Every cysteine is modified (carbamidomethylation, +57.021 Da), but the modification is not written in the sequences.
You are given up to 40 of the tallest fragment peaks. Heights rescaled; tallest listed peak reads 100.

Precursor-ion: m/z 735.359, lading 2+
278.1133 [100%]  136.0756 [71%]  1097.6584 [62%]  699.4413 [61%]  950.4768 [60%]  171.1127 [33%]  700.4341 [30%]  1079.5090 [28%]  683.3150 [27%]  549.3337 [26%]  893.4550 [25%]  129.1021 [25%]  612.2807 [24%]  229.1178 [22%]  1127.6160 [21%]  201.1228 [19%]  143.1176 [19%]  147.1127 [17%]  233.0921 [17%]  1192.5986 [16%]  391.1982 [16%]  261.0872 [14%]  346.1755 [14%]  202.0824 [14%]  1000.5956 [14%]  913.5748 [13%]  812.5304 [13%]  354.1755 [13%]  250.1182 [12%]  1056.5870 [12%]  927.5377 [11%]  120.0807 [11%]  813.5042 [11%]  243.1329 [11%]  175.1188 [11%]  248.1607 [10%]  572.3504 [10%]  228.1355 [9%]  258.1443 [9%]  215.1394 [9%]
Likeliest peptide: YNLEGPIAGNYMK (99%)
Calculated mass: 1468.7021 Da
What each peak is: 278.1133 -> b_2, 136.0756 -> immonium Y, 950.4768 -> y_9, 1079.5090 -> y_10, 683.3150 -> y_6, 893.4550 -> y_8, 129.1021 -> y_1-H2O, 612.2807 -> y_5, 147.1127 -> y_1, 1192.5986 -> y_11, 391.1982 -> b_3, 261.0872 -> b_2-NH3, 250.1182 -> a_2, 243.1329 -> internal LE, 228.1355 -> internal NL, 215.1394 -> internal LE-CO
Likely co-fragmented peptide: VASNPSTLPQLLTK, charge 2, m/z 734.92; its peaks: 171.1127 -> b_2, 248.1607 -> y_2, 258.1443 -> b_3, 699.4413 -> y_6, 913.5748 -> y_8, 1097.6584 -> y_10

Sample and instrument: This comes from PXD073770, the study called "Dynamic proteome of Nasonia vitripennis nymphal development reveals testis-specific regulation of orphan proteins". Source species: Nasonia vitripennis. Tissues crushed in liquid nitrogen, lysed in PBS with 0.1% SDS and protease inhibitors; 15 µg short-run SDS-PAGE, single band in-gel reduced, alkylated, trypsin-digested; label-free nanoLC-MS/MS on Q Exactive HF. Proteins were digested with trypsin. The mass spectrometer was Q Exactive HF.